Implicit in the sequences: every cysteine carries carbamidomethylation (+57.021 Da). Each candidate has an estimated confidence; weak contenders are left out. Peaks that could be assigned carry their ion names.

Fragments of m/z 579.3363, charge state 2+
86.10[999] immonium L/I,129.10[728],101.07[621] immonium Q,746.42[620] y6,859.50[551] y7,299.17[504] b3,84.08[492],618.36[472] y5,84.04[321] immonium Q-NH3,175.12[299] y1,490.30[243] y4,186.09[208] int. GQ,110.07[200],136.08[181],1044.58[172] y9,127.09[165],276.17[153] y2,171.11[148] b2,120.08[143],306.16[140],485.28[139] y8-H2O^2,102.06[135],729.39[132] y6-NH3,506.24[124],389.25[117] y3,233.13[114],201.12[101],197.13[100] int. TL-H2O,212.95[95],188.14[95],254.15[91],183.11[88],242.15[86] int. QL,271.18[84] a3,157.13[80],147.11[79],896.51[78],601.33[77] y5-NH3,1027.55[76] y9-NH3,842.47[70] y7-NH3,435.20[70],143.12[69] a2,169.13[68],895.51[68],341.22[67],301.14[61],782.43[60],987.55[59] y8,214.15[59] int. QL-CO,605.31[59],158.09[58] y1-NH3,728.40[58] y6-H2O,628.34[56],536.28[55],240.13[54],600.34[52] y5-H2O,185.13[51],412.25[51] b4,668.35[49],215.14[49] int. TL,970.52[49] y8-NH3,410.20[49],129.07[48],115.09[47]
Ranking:
1) LGQLQQTLTR - 99%
Mods: none
Chemical formula: C49H88N16O16
Calculated mass: 1156.6564 Da
Matched intensity: 63%
Backbone bonds with an ion: 9 of 9
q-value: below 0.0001
Organism: Dreissena polymorpha

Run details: Sample origin: Dreissena polymorpha. The digestion used trypsin. The mass spectrometer used for acquisition was Q Exactive HF.